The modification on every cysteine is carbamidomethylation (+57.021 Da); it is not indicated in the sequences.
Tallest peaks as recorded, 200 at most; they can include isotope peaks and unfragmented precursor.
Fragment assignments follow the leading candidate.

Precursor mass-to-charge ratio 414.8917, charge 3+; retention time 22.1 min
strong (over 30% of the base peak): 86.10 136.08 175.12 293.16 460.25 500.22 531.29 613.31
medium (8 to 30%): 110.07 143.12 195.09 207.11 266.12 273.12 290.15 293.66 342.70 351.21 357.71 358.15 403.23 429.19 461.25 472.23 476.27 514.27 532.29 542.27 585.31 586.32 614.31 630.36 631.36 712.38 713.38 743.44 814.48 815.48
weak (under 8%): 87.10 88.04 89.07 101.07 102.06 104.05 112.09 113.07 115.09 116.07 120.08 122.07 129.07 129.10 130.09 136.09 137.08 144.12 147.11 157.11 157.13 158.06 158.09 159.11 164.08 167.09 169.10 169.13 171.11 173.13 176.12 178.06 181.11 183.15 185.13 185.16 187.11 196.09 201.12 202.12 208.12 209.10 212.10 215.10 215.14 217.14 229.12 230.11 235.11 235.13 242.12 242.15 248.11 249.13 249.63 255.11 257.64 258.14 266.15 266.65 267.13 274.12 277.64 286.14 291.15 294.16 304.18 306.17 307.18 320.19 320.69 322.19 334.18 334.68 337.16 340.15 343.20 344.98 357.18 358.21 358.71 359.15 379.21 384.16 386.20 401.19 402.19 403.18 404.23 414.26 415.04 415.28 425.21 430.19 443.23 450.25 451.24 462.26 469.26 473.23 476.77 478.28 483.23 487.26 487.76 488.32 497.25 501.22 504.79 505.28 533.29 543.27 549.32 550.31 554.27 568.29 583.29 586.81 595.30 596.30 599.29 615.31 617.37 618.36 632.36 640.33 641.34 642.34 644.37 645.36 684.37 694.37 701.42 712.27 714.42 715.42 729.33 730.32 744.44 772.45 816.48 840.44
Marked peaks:
m/z 175.12: y1 +R
m/z 290.15: y2 +D
m/z 403.23: y3 +I
m/z 202.12: y3++
m/z 460.25: y4 +G
m/z 531.29: y5 +A
m/z 266.15: y5++
m/z 630.36: y6 +V
m/z 743.44: y7 +L
m/z 814.48: y8 +A
m/z 476.27: y9++ +H
m/z 504.79: y10++ +G
m/z 235.11: b2 +AY
m/z 429.19: b4 +GH
m/z 500.22: b5 +A
m/z 613.31: b6 +L
m/z 712.38: b7 +V
m/z 840.44: b9 +AG
m/z 157.11: y1-H2O
m/z 158.09: y1-NH3
m/z 273.12: y2-NH3
m/z 386.20: y3-NH3
m/z 443.23: y4-NH3
m/z 595.30: b6-H2O
m/z 694.37: b7-H2O
m/z 207.11: a2
m/z 401.19: a4
m/z 472.23: a5
m/z 585.31: a6
m/z 101.07: internal-AG-CO
m/z 129.07: internal-AG
m/z 143.12: internal-VA-CO
m/z 157.13: internal-AL-CO
m/z 167.09: internal-GH-CO
m/z 171.11: internal-VA
m/z 181.11: internal-HA-CO
m/z 185.13: internal-AL
m/z 195.09: internal-GH
m/z 201.12: internal-ID-CO
m/z 209.10: internal-HA
m/z 229.12: internal-ID
m/z 242.15: internal-AGI
m/z 266.12: internal-GHA
m/z 286.14: internal-GID
m/z 322.19: internal-HAL
m/z 357.18: internal-AGID
m/z 358.15: internal-YGH
m/z 379.21: internal-GHAL
m/z 86.10: immonium L/I
m/z 88.04: immonium D
m/z 110.07: immonium H
m/z 112.09: immonium R-NH3
m/z 136.08: immonium Y
m/z 87.10: immonium L/I M+1
m/z 137.08: immonium Y M+1
m/z 144.12: internal-VA-CO M+1
m/z 176.12: y1 M+1
m/z 196.09: internal-GH M+1
m/z 208.12: a2 M+1
m/z 266.65: y5++ M+1
m/z 267.13: internal-GHA M+1
m/z 274.12: y2-NH3 M+1
m/z 291.15: y2 M+1
m/z 402.19: a4 M+1
m/z 404.23: y3 M+1
m/z 430.19: b4 M+1
m/z 461.25: y4 M+1
m/z 462.26: y4 M+2
m/z 473.23: a5 M+1
m/z 476.77: y9++ M+1
m/z 501.22: b5 M+1
m/z 505.28: y10++ M+1
m/z 532.29: y5 M+1
m/z 533.29: y5 M+2
m/z 586.32: a6 M+1
m/z 596.30: b6-H2O M+1
m/z 614.31: b6 M+1
m/z 615.31: b6 M+2
m/z 631.36: y6 M+1
m/z 632.36: y6 M+2
m/z 713.38: b7 M+1
m/z 744.44: y7 M+1
m/z 815.48: y8 M+1
m/z 816.48: y8 M+2
Peptide call: AYGHALVAGIDR, confident, 99%
Formula: C55H87N17O16
Monoisotopic mass: 1241.6517 Da
Precursor mass error: +1.3 ppm
Intensity explained: 75%
Backbone bonds with an ion: 10 of 11
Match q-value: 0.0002
Observed mass: 1241.653 Da
Order taken from the database: A1-Y2

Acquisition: The protein sample was treated with trypsin for digestion. Instrument of acquisition: Q Exactive Plus.